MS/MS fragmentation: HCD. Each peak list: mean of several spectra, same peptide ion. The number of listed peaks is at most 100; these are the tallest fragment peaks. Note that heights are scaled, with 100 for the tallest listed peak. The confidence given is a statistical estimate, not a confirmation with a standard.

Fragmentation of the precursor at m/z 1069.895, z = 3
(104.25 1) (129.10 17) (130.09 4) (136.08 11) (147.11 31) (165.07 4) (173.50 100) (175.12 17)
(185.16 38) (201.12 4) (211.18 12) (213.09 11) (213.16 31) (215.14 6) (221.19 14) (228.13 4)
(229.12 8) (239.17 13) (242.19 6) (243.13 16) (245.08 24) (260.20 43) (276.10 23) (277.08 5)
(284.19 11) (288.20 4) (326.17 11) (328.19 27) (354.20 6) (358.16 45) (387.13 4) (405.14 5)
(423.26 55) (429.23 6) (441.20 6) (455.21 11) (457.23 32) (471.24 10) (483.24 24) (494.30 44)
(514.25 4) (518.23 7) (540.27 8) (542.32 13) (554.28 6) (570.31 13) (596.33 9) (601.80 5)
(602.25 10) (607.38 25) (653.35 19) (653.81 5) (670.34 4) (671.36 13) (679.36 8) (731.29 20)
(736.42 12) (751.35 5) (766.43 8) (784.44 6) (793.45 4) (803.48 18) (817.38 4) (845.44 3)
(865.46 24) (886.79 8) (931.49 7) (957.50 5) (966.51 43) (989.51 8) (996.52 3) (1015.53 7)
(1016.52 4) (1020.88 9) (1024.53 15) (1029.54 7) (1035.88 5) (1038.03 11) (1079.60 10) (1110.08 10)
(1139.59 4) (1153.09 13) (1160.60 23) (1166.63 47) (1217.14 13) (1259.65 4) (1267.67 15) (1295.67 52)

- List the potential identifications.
  VLDELTLC(cam)RTDLEIQLETLSEELAYLK, probability 99%

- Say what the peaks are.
  129.10 [y1-H2O], 130.09 [y1-NH3], 136.08 [imm(Y)], 147.11 [y1], 185.16 [a2], 201.12 [int(LS)], 213.16 [b2], 215.14 [int(LT)], 229.12 [int(LD)], 242.19 [y2-H2O], 243.13 [int(EL)], 245.08 [int(DE)], 260.20 [y2], 328.19 [b3], 358.16 [int(LDE)], 423.26 [y3], 429.23 [a4], 457.23 [b4], 471.24 [int(LDEL)], 494.30 [y4], 542.32 [a5], 570.31 [b5], 607.38 [y5], 653.35 [b6-H2O], 671.36 [b6], 736.42 [y6], 766.43 [b7-H2O], 784.44 [b7], 865.46 [y7], 1166.63 [y10], 1295.67 [y11]

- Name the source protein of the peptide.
  Keratin, type I cytoskeletal 27 (KRT27, Q7Z3Y8), residues 197 to 223.